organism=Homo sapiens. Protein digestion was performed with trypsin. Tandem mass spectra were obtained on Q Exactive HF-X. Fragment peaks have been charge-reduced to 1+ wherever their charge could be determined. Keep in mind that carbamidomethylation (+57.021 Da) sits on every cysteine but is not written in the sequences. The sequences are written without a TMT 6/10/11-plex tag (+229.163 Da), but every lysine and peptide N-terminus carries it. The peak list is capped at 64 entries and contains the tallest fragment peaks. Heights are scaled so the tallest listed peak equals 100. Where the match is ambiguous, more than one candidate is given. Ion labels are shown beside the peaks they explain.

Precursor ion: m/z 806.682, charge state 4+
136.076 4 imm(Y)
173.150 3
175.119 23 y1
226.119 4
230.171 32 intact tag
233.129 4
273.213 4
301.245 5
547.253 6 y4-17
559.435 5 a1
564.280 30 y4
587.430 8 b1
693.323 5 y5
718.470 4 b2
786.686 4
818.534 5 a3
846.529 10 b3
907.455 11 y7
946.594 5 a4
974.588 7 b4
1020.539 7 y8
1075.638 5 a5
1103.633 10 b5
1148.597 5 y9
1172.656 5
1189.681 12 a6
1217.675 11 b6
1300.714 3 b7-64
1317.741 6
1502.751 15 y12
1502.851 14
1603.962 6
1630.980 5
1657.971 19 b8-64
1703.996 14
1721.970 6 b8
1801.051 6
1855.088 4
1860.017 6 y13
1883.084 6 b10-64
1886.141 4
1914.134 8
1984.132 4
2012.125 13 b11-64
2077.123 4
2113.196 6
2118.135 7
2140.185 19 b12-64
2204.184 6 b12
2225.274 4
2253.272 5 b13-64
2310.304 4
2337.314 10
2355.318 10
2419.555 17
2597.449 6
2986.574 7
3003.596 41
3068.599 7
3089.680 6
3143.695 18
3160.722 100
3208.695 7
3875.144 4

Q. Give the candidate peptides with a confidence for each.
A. KMQQENM[+15.9949]KPQEQLTLEPYER (0.99)

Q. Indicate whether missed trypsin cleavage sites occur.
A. Cleavage did not occur after K1; the total is 1.

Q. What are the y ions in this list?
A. y1, y4, y5, y7, y8, y9, y12 and y13.

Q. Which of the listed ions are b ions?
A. b1, b2, b3, b4, b5, b6, b8 and b12.